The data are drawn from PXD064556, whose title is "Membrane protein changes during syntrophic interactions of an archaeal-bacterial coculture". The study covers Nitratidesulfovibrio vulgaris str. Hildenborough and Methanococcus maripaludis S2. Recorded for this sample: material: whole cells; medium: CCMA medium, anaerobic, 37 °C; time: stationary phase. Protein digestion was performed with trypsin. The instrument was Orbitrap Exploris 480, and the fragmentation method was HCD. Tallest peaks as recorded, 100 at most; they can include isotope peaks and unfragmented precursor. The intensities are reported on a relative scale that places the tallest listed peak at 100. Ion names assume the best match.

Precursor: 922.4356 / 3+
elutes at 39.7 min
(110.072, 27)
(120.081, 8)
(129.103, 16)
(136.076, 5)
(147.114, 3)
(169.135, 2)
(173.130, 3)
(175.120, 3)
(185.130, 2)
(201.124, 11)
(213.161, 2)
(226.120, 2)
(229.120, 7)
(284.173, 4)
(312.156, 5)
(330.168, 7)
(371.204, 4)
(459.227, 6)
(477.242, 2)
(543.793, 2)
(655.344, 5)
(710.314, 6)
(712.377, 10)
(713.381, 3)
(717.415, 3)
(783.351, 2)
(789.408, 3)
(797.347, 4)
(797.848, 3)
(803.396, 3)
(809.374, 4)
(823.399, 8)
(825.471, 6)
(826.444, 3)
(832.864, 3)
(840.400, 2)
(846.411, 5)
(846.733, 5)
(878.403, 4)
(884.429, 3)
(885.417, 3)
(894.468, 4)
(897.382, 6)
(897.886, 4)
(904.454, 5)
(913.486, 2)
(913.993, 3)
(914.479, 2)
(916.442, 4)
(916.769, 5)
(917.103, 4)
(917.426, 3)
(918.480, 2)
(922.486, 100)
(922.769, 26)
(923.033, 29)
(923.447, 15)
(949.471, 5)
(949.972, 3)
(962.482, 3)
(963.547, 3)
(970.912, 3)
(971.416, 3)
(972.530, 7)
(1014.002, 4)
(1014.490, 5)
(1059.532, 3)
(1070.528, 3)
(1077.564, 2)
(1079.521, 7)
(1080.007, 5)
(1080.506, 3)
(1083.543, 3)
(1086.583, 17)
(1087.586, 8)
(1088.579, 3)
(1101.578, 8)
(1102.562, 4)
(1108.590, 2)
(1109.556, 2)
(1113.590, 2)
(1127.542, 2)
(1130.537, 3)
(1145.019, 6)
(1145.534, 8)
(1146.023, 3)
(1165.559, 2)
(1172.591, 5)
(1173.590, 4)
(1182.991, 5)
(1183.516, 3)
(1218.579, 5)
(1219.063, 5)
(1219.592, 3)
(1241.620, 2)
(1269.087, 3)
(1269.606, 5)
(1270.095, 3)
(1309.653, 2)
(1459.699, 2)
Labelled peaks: 147.114 is y(1)+ +K; 284.173 is y(2)+ +H; 371.204 is y(3)+ +S; 655.344 is y(6)+ +ANV; 712.377 is y(7)+ +G; 825.471 is y(8)+ +L; 972.530 is y(9)+ +F; 1101.578 is y(10)+ +E; 1172.591 is y(11)+ +A; 1309.653 is y(12)+ +H; 885.417 is y(16)++; 949.471 is y(17)++ +K; 1014.002 is y(18)++ +E; 1079.521 is y(19)++ +M; 1145.019 is y(20)++ +M; 1218.579 is y(21)++ +F; 1269.087 is y(22)++ +T; 229.120 is b(2)+ +DL; 330.168 is b(3)+ +T; 477.242 is b(4)+ +F; 797.347 is b(13)++; 832.864 is b(14)++ +A; 897.382 is b(15)++ +E; 970.912 is b(16)++ +F; 129.103 is y(1)-H2O+; 1083.543 is y(10)-H2O+; 312.156 is b(3)-H2O+; 459.227 is b(4)-H2O+; 201.124 is a(2)+; 916.442 is prec-H2O+++; 110.072 is imm. H; 120.081 is imm. F; 713.381 is y(7)+ isotope; 797.848 is b(13)++ isotope; 897.886 is b(15)++ isotope; 916.769 is prec-H2O+++ isotope; 917.103 is prec-H2O+++ 2nd isotope; 949.972 is y(17)++ isotope; 971.416 is b(16)++ isotope; 1173.590 is y(11)+ isotope
Rank 1: DLTFMMEKMAEEHAEFLGANVSHK (confidence 0.99)
Modified residues: none | Monoisotopic mass: 2764.2659 Da | Precursor error: +6.9 ppm | Matched intensity: 37% | Backbone bonds with an ion: 17 of 23 | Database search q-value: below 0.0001 | Protein match: 6,7-dimethyl-8-ribityllumazine synthase (ribH, P61730) | Location: 14-37 | Residues the ladder does not order: D1-L2, M9-E12, A19-V21